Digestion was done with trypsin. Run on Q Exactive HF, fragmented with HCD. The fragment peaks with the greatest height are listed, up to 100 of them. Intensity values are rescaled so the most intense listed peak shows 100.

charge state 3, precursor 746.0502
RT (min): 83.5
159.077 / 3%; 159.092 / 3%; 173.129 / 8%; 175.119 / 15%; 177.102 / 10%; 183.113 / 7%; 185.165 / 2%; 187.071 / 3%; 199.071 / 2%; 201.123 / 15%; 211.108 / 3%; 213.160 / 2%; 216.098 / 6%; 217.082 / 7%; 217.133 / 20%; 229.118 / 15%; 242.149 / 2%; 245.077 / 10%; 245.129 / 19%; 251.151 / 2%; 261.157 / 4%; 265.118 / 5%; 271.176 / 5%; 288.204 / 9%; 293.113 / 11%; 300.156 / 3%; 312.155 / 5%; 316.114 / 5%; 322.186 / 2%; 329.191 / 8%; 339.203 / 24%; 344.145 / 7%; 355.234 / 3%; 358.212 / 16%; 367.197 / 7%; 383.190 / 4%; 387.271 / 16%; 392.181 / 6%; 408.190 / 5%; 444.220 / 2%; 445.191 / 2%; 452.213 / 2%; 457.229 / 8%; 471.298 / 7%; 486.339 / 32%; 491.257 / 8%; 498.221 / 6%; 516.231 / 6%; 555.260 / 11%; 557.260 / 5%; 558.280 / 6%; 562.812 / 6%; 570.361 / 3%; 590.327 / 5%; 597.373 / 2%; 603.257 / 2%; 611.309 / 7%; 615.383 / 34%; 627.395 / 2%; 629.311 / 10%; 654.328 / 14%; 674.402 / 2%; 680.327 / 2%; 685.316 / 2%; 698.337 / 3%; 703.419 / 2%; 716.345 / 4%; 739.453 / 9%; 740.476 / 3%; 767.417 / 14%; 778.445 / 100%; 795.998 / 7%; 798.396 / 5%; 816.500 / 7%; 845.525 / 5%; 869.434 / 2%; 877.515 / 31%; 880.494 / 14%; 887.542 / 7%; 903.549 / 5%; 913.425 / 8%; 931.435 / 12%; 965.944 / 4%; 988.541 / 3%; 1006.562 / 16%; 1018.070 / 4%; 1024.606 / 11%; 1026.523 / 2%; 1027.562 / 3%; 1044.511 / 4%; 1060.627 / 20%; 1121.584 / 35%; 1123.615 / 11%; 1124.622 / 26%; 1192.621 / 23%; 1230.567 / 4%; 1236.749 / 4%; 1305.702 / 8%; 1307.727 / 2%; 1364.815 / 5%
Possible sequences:
- LDLDTASSQLADEVYEVVLR, very high, 99%
Mods: none | Formula: C97H158N24O36 | Precursor mass error: +0.8 ppm | Share of listed intensity explained: 55% | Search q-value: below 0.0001 | Measured neutral mass: 2235.129 Da | Order not shown by the fragments: L1-D2, L3-D4, S8-Q9
Fragment assignments: 159.077: int(AS) | 175.119: y1 | 185.165: int(VL-CO) | 187.071: int(AD) | 199.071: int(DT-H2O) | 201.123: a2 | 211.108: b2-H2O | 213.160: int(VL) | 216.098: int(SQ) | 217.082: int(DT) | 229.118: b2 | 242.149: int(QL) | 245.077: int(DE) | 265.118: int(YE-CO) | 271.176: y2-NH3 | 288.204: y2 | 293.113: int(YE) | 300.156: int(LAD) | 316.114: int(ADE) | 344.145: int(DLD) | 387.271: y3 | 392.181: int(EVY) | 445.191: int(DLDT) | 457.229: b4 | 486.339: y4 | 558.280: b5 | 597.373: y5-H2O | 611.309: b6-H2O | 615.383: y5 | 629.311: b6 | 698.337: b7-H2O | 716.345: b7 | 778.445: y6 | 877.515: y7 | 913.425: b9-H2O | 931.435: b9 | 988.541: y8-H2O | 1006.562: y8 | 1044.511: b10 | 1121.584: y9 | 1192.621: y10 | 1305.702: y11